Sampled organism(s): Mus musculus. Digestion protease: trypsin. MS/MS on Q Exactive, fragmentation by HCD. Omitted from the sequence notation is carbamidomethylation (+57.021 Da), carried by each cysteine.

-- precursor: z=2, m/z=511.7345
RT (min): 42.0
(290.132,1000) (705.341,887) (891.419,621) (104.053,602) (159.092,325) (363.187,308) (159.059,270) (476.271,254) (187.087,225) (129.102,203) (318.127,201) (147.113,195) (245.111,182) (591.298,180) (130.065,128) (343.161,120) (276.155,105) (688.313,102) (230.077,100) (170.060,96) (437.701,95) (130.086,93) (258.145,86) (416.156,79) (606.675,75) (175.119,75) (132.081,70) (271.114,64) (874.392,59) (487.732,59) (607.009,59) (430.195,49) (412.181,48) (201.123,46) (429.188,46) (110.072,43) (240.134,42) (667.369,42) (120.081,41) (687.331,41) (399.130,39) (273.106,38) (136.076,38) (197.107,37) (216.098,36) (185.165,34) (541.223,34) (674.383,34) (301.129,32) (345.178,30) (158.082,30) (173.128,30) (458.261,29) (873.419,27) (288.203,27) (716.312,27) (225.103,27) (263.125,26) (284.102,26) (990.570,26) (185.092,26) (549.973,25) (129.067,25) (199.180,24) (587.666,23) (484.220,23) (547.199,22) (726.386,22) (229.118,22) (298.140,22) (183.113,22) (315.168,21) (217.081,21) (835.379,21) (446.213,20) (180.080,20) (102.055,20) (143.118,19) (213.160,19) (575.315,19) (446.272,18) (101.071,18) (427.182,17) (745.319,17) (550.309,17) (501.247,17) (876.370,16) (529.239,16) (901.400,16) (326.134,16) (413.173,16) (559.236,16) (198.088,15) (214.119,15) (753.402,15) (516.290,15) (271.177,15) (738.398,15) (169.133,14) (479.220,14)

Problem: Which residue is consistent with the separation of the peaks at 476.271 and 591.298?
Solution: Taking the difference yields 115.027, in agreement with aspartate (D), residue mass 115.027.

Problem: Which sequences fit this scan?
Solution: MWNDLSEK
P(correct): 99%
Not ruled out: none close

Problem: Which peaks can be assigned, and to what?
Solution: 147.11 -> y1+ +K, 276.16 -> y2+ +E, 363.19 -> y3+ +S, 476.27 -> y4+ +L, 591.30 -> y5+ +D, 705.34 -> y6+ +N, 891.42 -> y7+ +W, 446.21 -> y7++, 318.13 -> b2+ +MW, 547.20 -> b4+ +ND, 129.10 -> y1-H2O+, 130.09 -> y1-NH3+, 258.15 -> y2-H2O+, 345.18 -> y3-H2O+, 458.26 -> y4-H2O+, 687.33 -> y6-H2O+, 688.31 -> y6-NH3+, 874.39 -> y7-NH3+, 437.70 -> y7-NH3++, 290.13 -> a2+, 173.13 -> int(LS-CO), 183.11 -> int(LS-H2O), 201.12 -> int(LS), 217.08 -> int(SE), 229.12 -> int(DL), 230.08 -> int(ND), 301.13 -> int(WN), 343.16 -> int(NDL), 416.16 -> int(WND), 430.20 -> int(NDLS), 529.24 -> int(WNDL), 102.06 -> immonium E, 104.05 -> immonium M, 159.09 -> immonium W

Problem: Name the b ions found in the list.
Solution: b2 and b4.

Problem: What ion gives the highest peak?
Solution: The peak at m/z 290.132 belongs to a2+, i.e. the first 2 residues (MW), charge 1+, minus CO.

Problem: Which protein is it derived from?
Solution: Nucleolar transcription factor 1 (Ubtf, A2AWT5), residues 444 to 451.